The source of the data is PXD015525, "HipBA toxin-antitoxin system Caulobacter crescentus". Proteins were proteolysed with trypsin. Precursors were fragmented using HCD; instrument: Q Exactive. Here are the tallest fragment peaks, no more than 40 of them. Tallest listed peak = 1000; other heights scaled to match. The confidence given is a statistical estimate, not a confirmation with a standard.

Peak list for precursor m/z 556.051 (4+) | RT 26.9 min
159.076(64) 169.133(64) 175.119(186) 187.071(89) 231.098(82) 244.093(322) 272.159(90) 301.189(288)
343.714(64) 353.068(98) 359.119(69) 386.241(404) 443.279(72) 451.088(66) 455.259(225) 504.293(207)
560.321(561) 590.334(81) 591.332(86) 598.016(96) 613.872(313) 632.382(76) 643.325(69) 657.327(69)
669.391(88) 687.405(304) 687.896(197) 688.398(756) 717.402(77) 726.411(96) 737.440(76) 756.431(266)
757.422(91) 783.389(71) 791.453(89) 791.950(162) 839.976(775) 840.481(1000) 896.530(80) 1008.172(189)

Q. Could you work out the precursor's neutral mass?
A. 2220.175 Da. Working: subtract the proton mass 1.00728 from the m/z, then multiply by 4.

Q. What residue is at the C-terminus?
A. Arginine, i.e. R.

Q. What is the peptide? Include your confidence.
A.
#1 ADDQLPAHFGVLPRLPYGVR	0.99

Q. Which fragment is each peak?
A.
a2 159.076
y1 175.119
b2 187.071
internal DDQ 359.119
y13^3 504.293
y15^3 560.321
y5 591.332
y16^3 598.016
y11^2 613.872
y12^2 687.405
y14^2 791.453
y14^2 isotope 791.950
y15^2 839.976
y15^2 isotope 840.481
y16^2 896.530

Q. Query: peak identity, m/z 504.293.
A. That peak, m/z 504.293, is y13^3: the last 13 residues (HFGVLPRLPYGVR), charge 3+.